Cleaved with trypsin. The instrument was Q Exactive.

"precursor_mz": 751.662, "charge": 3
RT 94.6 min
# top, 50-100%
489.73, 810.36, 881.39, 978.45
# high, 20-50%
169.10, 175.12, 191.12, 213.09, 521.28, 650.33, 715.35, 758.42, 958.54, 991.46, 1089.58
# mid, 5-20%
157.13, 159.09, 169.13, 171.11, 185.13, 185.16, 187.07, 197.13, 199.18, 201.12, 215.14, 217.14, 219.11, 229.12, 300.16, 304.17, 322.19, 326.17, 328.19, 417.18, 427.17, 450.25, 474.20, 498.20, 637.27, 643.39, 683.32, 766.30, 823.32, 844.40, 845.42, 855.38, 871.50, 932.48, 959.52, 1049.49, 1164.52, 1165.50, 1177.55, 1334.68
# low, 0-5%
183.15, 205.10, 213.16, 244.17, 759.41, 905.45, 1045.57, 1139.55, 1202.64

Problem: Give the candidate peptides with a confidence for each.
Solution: AFYGPFGDFSDAPAC(cam)EAQFR
Assignment confidence: 0.99

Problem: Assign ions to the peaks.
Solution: 169.10 = int(AP), 175.12 = y(1), 187.07 = int(DA), 191.12 = a(2), 205.10 = int(FG), 219.11 = b(2), 322.19 = y(2), 417.18 = int(PFGD), 450.25 = y(3), 489.73 = y(8)++, 521.28 = y(4), 650.33 = y(5), 683.32 = b(6), 810.36 = y(6), 855.38 = b(8), 881.39 = y(7), 978.45 = y(8), 1049.49 = y(9), 1164.52 = y(10)

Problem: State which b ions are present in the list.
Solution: b2, b6 and b8.

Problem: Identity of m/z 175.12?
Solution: m/z 175.12 corresponds to y(1), i.e. the last residue (R), charge 1+.